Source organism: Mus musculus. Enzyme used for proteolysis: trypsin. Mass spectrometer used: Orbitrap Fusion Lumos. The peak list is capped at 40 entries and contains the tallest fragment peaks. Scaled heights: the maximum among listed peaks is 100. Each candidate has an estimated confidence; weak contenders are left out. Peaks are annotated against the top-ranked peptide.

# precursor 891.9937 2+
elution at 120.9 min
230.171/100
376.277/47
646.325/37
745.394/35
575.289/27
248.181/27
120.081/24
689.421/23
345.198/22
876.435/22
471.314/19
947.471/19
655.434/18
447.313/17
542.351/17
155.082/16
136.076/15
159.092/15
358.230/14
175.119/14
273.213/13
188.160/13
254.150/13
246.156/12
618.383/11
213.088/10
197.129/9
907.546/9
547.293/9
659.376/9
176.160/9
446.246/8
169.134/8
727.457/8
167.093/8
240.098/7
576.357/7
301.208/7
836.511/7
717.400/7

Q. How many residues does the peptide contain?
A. A total of 12 residues.

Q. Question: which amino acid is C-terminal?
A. The residue is lysine (K).

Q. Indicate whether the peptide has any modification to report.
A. Yes, report a TMT 6/10/11-plex tag on the N-terminus and a TMT 6/10/11-plex tag on K12.

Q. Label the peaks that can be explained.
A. y1 +K(tmt) at 376.277, y2 +A at 447.313, y3 +E at 576.357, y5 +FL at 836.511, y6 +A at 907.546, b1 +(tmt)-D at 345.198, b2 +T at 446.246, b3 +E at 575.289, b4 +A at 646.325, b5 +V at 745.394, b6 +M at 876.435, b7 +A at 947.471, a3 at 547.293, a5 at 717.400, imm(F) at 120.081, tag ion at 230.171

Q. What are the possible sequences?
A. (tmt)-DTEAVMAFLEAK(tmt) 99%

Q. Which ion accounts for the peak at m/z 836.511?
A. That peak, m/z 836.511, is y5: the last 5 residues (FLEAK), charge 1+.

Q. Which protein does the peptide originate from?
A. Centrosomal protein of 170 kDa (Cep170, Q6A065), residues 887 to 898.

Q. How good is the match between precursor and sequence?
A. The error is +5.0 ppm, given a calculated m/z of 891.9892.

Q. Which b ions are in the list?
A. b1, b2, b3, b4, b5, b6 and b7.